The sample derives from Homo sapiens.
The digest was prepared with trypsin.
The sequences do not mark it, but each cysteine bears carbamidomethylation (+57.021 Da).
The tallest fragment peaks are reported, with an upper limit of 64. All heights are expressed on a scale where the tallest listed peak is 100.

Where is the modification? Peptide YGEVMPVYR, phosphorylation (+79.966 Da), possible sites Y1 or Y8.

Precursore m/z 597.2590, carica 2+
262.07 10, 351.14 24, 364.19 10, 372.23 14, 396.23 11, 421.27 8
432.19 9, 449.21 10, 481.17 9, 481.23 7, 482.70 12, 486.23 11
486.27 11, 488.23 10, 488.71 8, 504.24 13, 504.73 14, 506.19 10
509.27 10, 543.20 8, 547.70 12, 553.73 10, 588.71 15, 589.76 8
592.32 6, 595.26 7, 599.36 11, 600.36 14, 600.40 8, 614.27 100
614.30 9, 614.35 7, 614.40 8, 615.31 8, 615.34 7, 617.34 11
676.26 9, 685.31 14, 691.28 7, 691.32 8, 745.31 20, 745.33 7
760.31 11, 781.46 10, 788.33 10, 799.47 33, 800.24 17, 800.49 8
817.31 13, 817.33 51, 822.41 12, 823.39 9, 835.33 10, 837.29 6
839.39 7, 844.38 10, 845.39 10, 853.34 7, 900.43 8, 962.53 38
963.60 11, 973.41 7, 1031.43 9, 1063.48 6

For b(4)+ at 449.21, y(4)+ at 614.27 and y(5)+ at 745.31, Y8 gives a match and placement on Y1 gives none. The site is Y8, and the peptide is written YGEVMPVY[Phospho]R.

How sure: 99%
Peak annotations:
y(4)+	614.27
y(5)+	745.31
y(6)+	844.38
b(4)+	449.21
y(6)+ isotope	845.39